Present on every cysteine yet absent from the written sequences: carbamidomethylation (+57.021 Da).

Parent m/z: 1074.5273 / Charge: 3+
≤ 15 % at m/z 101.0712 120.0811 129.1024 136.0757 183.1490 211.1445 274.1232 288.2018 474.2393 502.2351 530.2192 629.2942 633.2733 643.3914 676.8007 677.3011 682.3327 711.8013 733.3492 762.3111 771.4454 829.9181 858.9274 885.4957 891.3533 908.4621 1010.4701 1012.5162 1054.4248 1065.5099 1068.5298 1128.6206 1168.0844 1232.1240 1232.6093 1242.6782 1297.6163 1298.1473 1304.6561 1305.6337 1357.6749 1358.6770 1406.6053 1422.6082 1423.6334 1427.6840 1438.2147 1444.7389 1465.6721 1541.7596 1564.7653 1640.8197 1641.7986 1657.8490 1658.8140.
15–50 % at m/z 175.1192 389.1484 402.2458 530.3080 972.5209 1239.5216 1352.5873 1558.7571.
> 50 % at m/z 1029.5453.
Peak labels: 1029.5453 y9; 175.1192 y1; 1239.5216 b10; 530.3080 y4; 1352.5873 b11; 402.2458 y3; 389.1484 b3; 1558.7571 y14; 972.5209 y8; 643.3914 y5; 1657.8490 y15; 1242.6782 y11; 891.3533 b7; 1444.7389 y13; 1128.6206 y10; 885.4957 y7; 1054.4248 b8; 288.2018 y2; 1358.6770 y12 isotope; 762.3111 b6; 1465.6721 b12; 1357.6749 y12; 502.2351 b4; 136.0757 imm Y; 633.2733 b5; 1012.5162 y9-NH3; 274.1232 b2; 1068.5298 precursor-H2O^3; 1640.8197 y15-NH3; 1541.7596 y14-NH3; 1427.6840 y13-NH3; 771.4454 y6; 474.2393 a4; 1564.7653 b13; 101.0712 imm Q
Rank 1: LCDLMEEYGQILVVNSDNVGSNQLQNIR
Estimated probability: 99%
Molecular formula: C135H221N39O48S2 | Calculated monoisotopic mass: 3220.5493 Da | Precursor mass error: +3.4 ppm | Explained intensity: 70% | Backbone bonds with an ion: 25 of 27 | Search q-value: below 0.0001 | Precursor neutral mass: 3220.560 Da

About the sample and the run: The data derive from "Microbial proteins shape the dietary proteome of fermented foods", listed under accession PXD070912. Conditions of this sample: material: tempeh; extract: SDS lysate, S-Trap tryptic peptides. Peptides were generated by digestion with trypsin. MS instrument: Orbitrap Exploris 480 | fragmentation: HCD.